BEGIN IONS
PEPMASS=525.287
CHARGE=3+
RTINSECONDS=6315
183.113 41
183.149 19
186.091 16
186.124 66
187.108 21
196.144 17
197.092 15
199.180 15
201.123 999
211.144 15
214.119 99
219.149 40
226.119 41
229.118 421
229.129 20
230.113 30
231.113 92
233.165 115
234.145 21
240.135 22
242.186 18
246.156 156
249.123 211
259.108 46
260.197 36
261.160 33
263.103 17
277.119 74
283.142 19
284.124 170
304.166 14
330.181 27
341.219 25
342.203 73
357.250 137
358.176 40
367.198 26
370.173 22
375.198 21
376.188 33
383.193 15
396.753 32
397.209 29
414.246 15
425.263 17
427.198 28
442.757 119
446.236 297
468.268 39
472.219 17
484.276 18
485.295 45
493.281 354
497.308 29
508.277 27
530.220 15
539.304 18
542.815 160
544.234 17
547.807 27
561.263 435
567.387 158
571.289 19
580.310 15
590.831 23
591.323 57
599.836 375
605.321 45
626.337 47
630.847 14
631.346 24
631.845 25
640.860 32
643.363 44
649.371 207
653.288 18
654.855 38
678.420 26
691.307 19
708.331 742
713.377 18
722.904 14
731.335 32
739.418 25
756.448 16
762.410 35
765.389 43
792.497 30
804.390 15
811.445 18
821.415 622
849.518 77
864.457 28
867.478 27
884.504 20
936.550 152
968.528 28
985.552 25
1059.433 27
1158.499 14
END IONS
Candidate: EFVNVTGALSAPGRR
Certainty: firm, 99%
Alternative assignments: none
PTMs: none | Formula: C68H112N22O21 | Calculated mass: 1572.8372 Da | Share of listed intensity explained: 27% | Cleavages seen: 10 of 14 | Protein: DUF1207 domain-containing protein (CT1801, Q8KBI6) | Location: 170-184 | Neutral mass: 1572.839 Da
Assignments:
y12++: 599.836
y10++: 493.281
a2: 249.123
y13++: 649.371
y11++: 542.815
y9++: 442.757
b2: 277.119
y12-NH3++: 591.323
y6-NH3: 626.337
b2-H2O: 259.108
y4: 485.295
y6: 643.363
APG internal: 226.119
b3-H2O: 358.176
y4-NH3: 468.268
b3: 376.188
y13-NH3++: 640.860
TGA internal: 230.113
y10-NH3: 968.528
y9-NH3: 867.478
y7-NH3: 739.418
y10: 985.552
y12-H2O++: 590.831
y9: 884.504
b5-H2O: 571.289
y10-H2O++: 484.276
y5-NH3: 539.304
b4-H2O: 472.219
y7: 756.448
y8++: 414.246
y14++: 722.904
Probably co-isolated: DILFDAEAR [z=2] - b2 229.118, y2 246.156, b3 342.203, y3 375.198, y4 446.236, y5 561.263, y6 708.331, y7 821.415

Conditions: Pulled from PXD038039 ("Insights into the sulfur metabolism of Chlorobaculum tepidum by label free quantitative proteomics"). The specimen is from Chlorobaculum tepidum TLS. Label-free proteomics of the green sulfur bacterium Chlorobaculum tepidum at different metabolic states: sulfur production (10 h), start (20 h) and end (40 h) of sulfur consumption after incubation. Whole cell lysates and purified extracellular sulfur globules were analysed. Proteins were cut into peptides with trypsin. Acquired with HCD fragmentation.